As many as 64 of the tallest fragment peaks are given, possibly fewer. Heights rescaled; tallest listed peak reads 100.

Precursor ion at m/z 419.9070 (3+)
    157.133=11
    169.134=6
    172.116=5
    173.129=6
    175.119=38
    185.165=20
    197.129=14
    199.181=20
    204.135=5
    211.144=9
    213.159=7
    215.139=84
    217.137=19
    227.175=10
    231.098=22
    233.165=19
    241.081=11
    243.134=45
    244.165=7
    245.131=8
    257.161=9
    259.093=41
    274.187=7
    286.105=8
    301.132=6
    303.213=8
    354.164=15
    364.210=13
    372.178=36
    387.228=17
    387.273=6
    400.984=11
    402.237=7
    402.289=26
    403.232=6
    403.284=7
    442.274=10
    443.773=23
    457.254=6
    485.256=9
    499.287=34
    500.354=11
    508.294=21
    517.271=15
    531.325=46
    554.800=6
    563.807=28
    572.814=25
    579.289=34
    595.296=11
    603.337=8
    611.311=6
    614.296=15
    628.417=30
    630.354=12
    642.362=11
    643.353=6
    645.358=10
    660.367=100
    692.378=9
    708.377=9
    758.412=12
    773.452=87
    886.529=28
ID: IEELLEEVRK
Confidence: high, 99%
Modified residues: none
Calculated mass: 1256.6976 Da
Error: +1.2 ppm
Intensity explained: 62%
Cleavages seen: 8 of 9
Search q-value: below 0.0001
Protein match: Putative prefoldin subunit alpha (aq_759, O66961)
Residues: 132-141
Order not shown by the fragments: R9-K10
Interpreted peaks:
199.18	int. LL-28
215.14	a2
227.18	int. LL
231.10	int. EE-28
241.08	int. EE-18
243.13	b2
257.16	y4-18^2
259.09	int. EE
303.21	y2
354.16	b3-18
372.18	b3
387.23	y6^2
402.29	y3
443.77	y7^2
485.26	b4
499.29	y8-18^2
508.29	y8^2
531.33	y4
563.81	y9-18^2
572.81	y9^2
642.36	y5-18
660.37	y5
773.45	y6
886.53	y7

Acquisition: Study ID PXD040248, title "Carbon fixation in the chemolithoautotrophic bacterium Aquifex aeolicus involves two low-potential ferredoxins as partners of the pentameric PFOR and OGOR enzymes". The specimen is from Aquifex aeolicus. Sample conditions: strain: VF5; material: cells; medium: SME mineral medium with thiosulfate under H2/CO2; time: late exponential phase; extract: total protein extract (5% SDS), S-Trap digestion. The digest was prepared with trypsin. MS2 spectra: HCD, acquired on Q Exactive.